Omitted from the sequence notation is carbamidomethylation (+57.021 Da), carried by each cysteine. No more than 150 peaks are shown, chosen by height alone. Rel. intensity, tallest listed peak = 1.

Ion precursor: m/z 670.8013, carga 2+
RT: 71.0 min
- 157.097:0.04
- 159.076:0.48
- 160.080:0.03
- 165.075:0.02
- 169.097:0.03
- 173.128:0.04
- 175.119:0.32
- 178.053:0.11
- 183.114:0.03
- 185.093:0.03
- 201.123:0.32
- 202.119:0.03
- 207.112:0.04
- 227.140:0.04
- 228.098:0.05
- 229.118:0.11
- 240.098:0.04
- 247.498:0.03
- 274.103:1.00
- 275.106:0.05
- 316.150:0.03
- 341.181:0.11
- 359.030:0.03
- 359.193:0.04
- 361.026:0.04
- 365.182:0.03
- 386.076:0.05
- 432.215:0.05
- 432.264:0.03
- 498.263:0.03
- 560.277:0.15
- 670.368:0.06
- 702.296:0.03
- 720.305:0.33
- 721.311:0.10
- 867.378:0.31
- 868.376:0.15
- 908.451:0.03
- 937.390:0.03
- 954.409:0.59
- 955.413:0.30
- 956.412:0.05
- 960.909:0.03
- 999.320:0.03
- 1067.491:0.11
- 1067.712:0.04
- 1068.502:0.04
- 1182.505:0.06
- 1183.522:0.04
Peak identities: b(3)+ (274.103), y(7)+ (954.409), b(2)+ (159.076), y(5)+ (720.305), internal LS (201.123), y(1)+ (175.119), y(6)+ (867.378), y(7)+ isotope (955.413), y(6)+ isotope (868.376), y(4)+ (560.277), internal DL (229.118), y(8)+ (1067.491), y(5)+ isotope (721.311), y(9)+ (1182.505), y(7)+ 2nd isotope (956.412), y(3)+ (432.215), b(3)+ isotope (275.106), y(8)+ isotope (1068.502), internal LS-CO (173.128), y(7)-NH3+ (937.390), b(2)+ isotope (160.080), internal LS-H2O (183.114), internal DLS (316.150), y(5)-H2O+ (702.296)
ID: SADLSFCQQER (99%)
Modified residues: only the fixed ones; Chemical formula: C54H85N17O21S; Calculated monoisotopic mass: 1339.5827 Da; Mass error: +4.0 ppm; Share of listed intensity explained: 82%; Cleavages seen: 8 of 10; Organism: Mus musculus; Order not fixed by the main ion series: S1-A2, Q9-E10

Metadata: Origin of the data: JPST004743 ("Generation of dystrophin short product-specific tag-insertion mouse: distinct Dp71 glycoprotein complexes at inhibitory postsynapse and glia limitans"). In terms of species, the sample is from Mus musculus. The peptides result from digestion with trypsin. These are HCD spectra acquired on Q Exactive.